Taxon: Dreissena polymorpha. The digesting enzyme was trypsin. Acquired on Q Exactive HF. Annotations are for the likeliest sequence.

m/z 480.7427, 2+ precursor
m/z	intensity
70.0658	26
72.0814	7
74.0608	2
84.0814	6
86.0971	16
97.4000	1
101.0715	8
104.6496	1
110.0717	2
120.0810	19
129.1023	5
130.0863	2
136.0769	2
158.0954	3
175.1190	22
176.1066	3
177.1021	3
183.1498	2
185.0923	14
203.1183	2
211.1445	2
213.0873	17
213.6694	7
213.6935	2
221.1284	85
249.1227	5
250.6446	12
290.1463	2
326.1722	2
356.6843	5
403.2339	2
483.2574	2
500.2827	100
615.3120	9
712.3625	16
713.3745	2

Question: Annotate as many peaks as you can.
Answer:
imm. P: 70.0658
a1: 74.0608
imm. L/I: 86.0971
imm. F: 120.0810
y1-NH3: 158.0954
y1: 175.1190
internal-PI-CO: 183.1498
internal-PD-CO: 185.0923
internal-PI: 211.1445
internal-PD: 213.0873
a2: 221.1284
b2: 249.1227
y4(2+): 250.6446
y2: 290.1463
internal-DPI: 326.1722
y6(2+): 356.6843
y3: 403.2339
y4-NH3: 483.2574
y4: 500.2827
y5: 615.3120
y6: 712.3625

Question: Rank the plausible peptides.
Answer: TFPDPIDR - 99%